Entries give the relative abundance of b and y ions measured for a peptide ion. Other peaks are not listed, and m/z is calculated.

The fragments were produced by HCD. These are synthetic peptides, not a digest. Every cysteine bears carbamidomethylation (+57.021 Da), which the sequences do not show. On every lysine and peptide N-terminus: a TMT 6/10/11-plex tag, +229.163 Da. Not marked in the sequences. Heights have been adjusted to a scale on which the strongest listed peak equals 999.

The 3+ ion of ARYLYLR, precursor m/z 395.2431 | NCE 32
175.119	689	y1
226.137	50	y3++
229.158	380	b2++
288.203	300	y2
301.207	130	b1
310.690	120	b3++
367.232	330	b4++
442.261	30	y6++
448.763	669	b5++
451.266	999	y3
505.305	210	b6++
564.350	430	y4
727.414	270	y5
733.456	40	b4
896.519	60	b5

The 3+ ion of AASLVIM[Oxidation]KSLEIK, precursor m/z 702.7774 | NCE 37
301.207	500	b1
372.244	354	b2
376.276	978	y1
459.276	395	b3
489.360	624	y2
572.361	666	b4
588.392	229	y6++
618.402	395	y3
644.907	104	b8++
661.910	125	y7++
671.429	999	b5
688.423	187	b9++
718.452	187	y8++
731.486	354	y4
744.965	62	b10++
767.986	62	y9++
784.513	416	b6
809.486	250	b11++
818.518	603	y5
866.028	104	b12++
868.044	83	y11++
903.562	125	y12++
931.548	62	b7
1175.776	125	y6
1731.049	104	b12

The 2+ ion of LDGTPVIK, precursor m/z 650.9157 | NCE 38
343.254	430	b1
376.276	969	y1
458.281	999	b2
489.360	519	y2
515.303	270	b3
616.350	679	b4
685.481	949	y4
713.403	30	b5
786.529	50	y5
812.472	280	b6
843.550	310	y6
925.556	150	b7
958.577	170	y7

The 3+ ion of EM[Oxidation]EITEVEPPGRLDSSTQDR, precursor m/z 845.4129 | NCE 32
175.119	180	y1
359.213	50	b1
616.305	10	y11++
635.291	30	b3
664.831	999	y12++
693.316	130	y6
748.375	40	b4
778.887	80	y14++
807.406	20	b12++
843.408	20	y15++
849.423	20	b5
893.932	20	y16++
921.461	100	b14++
950.474	30	y17++
978.465	50	b6
1014.995	10	y18++
1077.528	30	y9
1088.513	20	y19++
1180.560	50	b19++
1206.576	110	b8

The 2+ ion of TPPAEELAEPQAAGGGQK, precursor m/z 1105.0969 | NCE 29
331.218	360	b1
376.276	100	y1
504.334	30	y2
521.796	10	y9++
561.356	40	y3
596.361	30	b4
618.377	50	y4
675.399	150	y5
725.403	60	b5
746.436	110	y6
817.473	90	y7
854.446	80	b6
891.465	20	y16++
939.992	999	y17++
945.531	20	y8
967.530	80	b7
1038.567	110	b8
1042.584	749	y9
1167.609	310	b9
1171.627	140	y10
1242.664	130	y11
1355.748	80	y12
1392.721	40	b11
1463.758	30	b12
1484.791	50	y13
1534.795	40	b13
1613.833	30	y14
1684.870	20	y15
1781.923	40	y16
1833.918	20	b17
1878.976	190	y17